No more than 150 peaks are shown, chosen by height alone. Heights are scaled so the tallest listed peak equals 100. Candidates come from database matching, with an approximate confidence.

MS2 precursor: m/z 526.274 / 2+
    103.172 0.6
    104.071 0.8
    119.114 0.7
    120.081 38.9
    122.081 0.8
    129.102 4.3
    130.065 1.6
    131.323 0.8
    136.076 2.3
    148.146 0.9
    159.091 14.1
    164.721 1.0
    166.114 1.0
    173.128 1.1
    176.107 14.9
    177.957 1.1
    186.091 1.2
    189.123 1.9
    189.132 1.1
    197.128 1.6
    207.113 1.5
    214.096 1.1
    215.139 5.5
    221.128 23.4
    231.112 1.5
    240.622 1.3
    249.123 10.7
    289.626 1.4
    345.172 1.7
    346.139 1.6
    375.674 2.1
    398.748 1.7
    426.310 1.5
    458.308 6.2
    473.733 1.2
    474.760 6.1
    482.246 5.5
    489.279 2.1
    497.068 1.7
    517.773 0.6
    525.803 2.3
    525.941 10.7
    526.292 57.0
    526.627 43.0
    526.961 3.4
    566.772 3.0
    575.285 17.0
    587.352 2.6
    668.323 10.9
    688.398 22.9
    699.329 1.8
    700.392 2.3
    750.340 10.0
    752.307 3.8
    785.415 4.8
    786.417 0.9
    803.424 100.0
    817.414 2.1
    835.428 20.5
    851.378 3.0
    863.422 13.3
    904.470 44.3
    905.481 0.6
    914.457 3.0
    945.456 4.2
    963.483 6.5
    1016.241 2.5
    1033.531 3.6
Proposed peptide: FTDTERLIG
Estimated probability: 99%
PTMs: none; Backbone bonds with an ion: 7 of 8; Precursor neutral mass: 1050.533 Da
Peak assignments: 120.08 (immonium F), 189.12 (y_2), 221.13 (a_2), 231.11 (b_2-H2O), 249.12 (b_2), 346.14 (b_3-H2O), 375.67 (b_6(2+)), 458.31 (y_4), 587.35 (y_5), 688.40 (y_6), 750.34 (b_6), 785.42 (y_7-H2O), 786.42 (y_7-H2O 13C), 803.42 (y_7), 835.43 (a_7), 863.42 (b_7), 904.47 (y_8), 905.48 (y_8 13C)

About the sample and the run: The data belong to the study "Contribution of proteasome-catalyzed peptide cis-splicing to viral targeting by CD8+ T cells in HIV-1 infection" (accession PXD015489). The sample was obtained from Homo sapiens. Sample details: strain: CD4.221 HLA-C*03:03 transfectant; material: B cell line cells; treatment: HIV-1 NL4-3 infection; extract: HLA class I-bound peptides (W6/32 immunoprecipitation). Keep in mind that nobody digested this sample with a protease before measuring it. Source instrument: Orbitrap Fusion Lumos.